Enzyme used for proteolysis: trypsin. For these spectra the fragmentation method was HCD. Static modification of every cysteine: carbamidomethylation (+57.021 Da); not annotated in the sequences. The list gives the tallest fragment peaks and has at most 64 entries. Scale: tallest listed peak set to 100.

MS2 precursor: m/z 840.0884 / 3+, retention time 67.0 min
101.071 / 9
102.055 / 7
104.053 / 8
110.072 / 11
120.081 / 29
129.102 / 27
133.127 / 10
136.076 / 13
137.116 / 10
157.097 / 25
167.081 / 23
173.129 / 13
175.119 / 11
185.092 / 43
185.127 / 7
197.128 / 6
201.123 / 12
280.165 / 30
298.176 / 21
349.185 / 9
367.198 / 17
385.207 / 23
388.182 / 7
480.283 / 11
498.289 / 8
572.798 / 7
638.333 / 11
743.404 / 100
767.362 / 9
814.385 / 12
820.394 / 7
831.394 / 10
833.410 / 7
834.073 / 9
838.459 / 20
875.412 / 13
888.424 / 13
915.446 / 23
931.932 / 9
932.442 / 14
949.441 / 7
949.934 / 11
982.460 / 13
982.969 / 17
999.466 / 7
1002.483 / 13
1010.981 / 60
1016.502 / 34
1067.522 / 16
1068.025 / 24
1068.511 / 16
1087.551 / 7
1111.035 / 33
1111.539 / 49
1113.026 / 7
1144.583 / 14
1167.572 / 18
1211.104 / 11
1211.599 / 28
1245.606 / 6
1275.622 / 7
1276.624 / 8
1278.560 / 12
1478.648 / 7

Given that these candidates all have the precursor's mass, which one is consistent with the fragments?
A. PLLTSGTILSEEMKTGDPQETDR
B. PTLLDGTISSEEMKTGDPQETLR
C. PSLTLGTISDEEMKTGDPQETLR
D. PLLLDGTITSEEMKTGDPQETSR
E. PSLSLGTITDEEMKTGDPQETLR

Candidate E: PSLSLGTITDEEMKTGDPQETLR.

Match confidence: high
Fragment annotation:
- Q immonium, 101.071
- E immonium, 102.055
- M immonium, 104.053
- a2, 157.097
- b2-H2O, 167.081
- int. SL-CO, 173.129
- y1, 175.119
- b2, 185.092
- int. SL, 201.123
- b3-H2O, 280.165
- b3, 298.176
- b4-H2O, 367.198
- b4, 385.207
- b5-H2O, 480.283
- b5, 498.289
- y10 2+, 572.798
- y11 2+, 638.333
- y6, 743.404
- y13 2+, 767.362
- precursor-H2O 3+, 834.073
- y15 2+, 875.412
- b17 2+, 888.424
- y8, 915.446
- y16 2+, 931.932
- y16 2+ isotope, 932.442
- y17 2+, 982.460
- y17 2+ isotope, 982.969
- y9-NH3, 999.466
- y18-NH3 2+, 1002.483
- y18 2+, 1010.981
- y9, 1016.502
- y19 2+, 1067.522
- y19 2+ isotope, 1068.025
- y20 2+, 1111.035
- y20 2+ isotope, 1111.539
- y10, 1144.583
- y21 2+, 1167.572
- y22 2+, 1211.104
- y22 2+ isotope, 1211.599
- y11, 1275.622
- y11 isotope, 1276.624